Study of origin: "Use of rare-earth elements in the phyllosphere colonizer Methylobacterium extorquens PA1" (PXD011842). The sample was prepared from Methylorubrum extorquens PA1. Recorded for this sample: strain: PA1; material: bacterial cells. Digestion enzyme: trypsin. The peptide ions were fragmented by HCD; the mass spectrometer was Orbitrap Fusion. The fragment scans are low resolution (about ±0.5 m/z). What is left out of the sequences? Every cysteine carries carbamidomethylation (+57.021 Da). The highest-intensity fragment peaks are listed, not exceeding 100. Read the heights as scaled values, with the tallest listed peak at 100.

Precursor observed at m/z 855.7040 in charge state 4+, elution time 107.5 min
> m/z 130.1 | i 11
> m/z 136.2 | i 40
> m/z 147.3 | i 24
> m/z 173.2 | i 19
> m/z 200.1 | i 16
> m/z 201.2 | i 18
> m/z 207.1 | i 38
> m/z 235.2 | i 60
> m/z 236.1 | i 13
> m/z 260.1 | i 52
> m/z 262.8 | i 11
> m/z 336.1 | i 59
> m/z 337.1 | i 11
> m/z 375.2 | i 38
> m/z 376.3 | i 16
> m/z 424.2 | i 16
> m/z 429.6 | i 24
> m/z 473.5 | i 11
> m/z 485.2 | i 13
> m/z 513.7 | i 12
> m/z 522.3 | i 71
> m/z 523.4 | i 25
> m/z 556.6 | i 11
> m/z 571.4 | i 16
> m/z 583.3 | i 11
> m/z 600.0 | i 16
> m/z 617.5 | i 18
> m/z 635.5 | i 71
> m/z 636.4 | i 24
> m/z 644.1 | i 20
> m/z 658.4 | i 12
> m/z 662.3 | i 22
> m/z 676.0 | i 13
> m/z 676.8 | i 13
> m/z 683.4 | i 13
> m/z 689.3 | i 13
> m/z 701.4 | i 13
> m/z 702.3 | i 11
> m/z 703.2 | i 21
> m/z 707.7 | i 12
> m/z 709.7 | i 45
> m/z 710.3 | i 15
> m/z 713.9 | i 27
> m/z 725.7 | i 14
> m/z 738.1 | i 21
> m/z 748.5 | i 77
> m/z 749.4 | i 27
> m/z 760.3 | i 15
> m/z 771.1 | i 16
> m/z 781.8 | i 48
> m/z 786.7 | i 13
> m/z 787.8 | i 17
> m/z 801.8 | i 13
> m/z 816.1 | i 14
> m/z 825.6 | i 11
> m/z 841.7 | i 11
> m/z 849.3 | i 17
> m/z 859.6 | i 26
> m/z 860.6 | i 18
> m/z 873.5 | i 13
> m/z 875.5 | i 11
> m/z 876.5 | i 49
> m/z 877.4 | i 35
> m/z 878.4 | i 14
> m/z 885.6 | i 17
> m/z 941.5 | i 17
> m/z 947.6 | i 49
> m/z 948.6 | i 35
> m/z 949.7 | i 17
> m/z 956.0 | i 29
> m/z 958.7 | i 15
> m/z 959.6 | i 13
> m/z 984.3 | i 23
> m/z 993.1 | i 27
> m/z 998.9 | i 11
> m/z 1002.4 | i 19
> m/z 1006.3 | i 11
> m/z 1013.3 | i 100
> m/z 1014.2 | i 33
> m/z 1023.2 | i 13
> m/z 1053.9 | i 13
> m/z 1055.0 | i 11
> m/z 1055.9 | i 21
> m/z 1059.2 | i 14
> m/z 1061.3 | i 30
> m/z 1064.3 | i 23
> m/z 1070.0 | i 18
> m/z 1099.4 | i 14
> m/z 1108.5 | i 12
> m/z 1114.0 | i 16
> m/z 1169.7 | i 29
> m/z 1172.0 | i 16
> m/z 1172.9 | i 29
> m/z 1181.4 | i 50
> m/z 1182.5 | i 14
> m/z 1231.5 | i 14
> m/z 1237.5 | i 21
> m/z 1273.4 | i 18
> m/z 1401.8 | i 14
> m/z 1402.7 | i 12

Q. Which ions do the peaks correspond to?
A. {"147.3": "y1 +K", "260.1": "y2 +L", "375.2": "y3 +D", "522.3": "y4 +F", "635.5": "y5 +I", "748.5": "y6 +L", "876.5": "y7 +Q", "947.6": "y8 +A", "709.7": "y12(2+)", "1231.5": "y21(2+)", "235.2": "b2 +YA", "336.1": "b3 +T", "958.7": "b18(2+)", "1237.5": "b23(2+)", "130.1": "y1-NH3", "941.5": "b10-H2O", "993.1": "b19-H2O(2+)", "207.1": "a2", "136.2": "Imm-Y", "523.4": "y4+i", "636.4": "y5+i", "749.4": "y6+i", "877.4": "y7+i"}

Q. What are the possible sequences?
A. YATPGVGLISPPPHHDIYSIEDLAQLIFDLK (prob. 99%)